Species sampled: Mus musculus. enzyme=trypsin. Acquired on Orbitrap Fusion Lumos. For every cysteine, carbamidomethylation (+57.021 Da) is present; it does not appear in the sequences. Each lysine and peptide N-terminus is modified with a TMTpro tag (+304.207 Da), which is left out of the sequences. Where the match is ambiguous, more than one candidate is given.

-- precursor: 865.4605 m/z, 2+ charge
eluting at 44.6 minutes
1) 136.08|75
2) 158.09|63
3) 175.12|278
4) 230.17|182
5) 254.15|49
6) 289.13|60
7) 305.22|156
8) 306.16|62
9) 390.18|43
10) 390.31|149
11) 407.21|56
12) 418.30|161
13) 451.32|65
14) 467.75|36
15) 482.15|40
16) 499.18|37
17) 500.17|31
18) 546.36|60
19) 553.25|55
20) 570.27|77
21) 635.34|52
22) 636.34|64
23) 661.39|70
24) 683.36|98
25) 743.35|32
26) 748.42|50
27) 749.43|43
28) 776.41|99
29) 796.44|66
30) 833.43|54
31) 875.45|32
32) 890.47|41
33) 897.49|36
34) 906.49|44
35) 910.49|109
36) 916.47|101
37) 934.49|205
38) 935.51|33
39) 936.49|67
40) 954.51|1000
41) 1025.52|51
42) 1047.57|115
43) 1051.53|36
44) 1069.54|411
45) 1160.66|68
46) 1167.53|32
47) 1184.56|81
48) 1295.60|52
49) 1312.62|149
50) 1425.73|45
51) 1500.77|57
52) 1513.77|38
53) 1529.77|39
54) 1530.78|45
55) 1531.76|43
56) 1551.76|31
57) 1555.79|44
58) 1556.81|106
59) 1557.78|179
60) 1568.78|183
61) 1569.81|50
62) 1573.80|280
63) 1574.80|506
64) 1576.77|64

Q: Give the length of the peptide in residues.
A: It contains 12 residues.

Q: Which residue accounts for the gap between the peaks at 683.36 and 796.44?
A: With a residue mass of 113.08, leucine or isoleucine (L/I) matches the gap of 113.08.

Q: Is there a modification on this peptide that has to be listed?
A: None.

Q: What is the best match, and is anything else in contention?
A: IQDDGTLLYTMR - 0.99

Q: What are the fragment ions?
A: 136.08 -> imm. Y, 158.09 -> y1-NH3, 175.12 -> y1, 289.13 -> y2-NH3, 305.22 -> tag ion, 306.16 -> y2, 390.18 -> y3-NH3, 390.31 -> a1, 407.21 -> y3, 418.30 -> b1, 546.36 -> b2, 553.25 -> y4-NH3, 570.27 -> y4, 661.39 -> b3, 683.36 -> y5, 748.42 -> a4, 776.41 -> b4, 796.44 -> y6, 833.43 -> b5, 897.49 -> y7, 906.49 -> a6, 916.47 -> b6-H2O, 934.49 -> b6, 936.49 -> y8-H2O, 954.51 -> y8, 1047.57 -> b7, 1051.53 -> y9-H2O, 1069.54 -> y9, 1160.66 -> b8, 1167.53 -> y10-NH3, 1184.56 -> y10, 1295.60 -> y11-NH3, 1312.62 -> y11, 1555.79 -> b11

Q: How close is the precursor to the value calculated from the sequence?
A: Theory gives m/z 865.4593; the error is then +1.3 ppm.

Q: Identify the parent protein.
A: Gamma-aminobutyric acid receptor subunit alpha-2 (Gabra2, P26048), residues 148 to 159.

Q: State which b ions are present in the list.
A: b1, b2, b3, b4, b5, b6, b7, b8 and b11.

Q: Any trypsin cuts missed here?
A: The peptide contains none.